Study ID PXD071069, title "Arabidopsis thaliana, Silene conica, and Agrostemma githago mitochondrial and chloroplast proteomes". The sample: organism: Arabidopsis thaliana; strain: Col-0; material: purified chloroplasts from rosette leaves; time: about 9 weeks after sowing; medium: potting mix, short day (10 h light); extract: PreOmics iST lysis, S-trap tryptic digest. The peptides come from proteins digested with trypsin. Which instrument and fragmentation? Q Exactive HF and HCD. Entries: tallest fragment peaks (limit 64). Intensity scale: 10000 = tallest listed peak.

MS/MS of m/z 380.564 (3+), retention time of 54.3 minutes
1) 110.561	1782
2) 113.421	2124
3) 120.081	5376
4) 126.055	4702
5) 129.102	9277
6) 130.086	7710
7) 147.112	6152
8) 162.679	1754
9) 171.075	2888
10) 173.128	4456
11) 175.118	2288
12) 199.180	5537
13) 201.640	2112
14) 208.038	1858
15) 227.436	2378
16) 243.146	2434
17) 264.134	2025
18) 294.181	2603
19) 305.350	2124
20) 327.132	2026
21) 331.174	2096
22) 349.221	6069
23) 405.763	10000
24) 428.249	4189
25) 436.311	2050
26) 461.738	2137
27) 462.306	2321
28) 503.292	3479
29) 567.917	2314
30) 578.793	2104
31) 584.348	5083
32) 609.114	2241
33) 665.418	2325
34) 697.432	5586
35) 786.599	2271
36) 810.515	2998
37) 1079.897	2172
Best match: ESILLRPPSK
Estimated confidence: 0.99
PTMs: none; Calculated mass: 1138.6710 Da; Bonds covered: 6 of 9; Measured neutral mass: 1138.670 Da
Explained peaks:
mz,ion
147.112,y1 +K
428.249,y4 +PPS
584.348,y5 +R
697.432,y6 +L
349.221,y6^2+
810.515,y7 +L
405.763,y7^2+
462.306,y8^2+ +I
129.102,y1-H2O
130.086,y1-NH3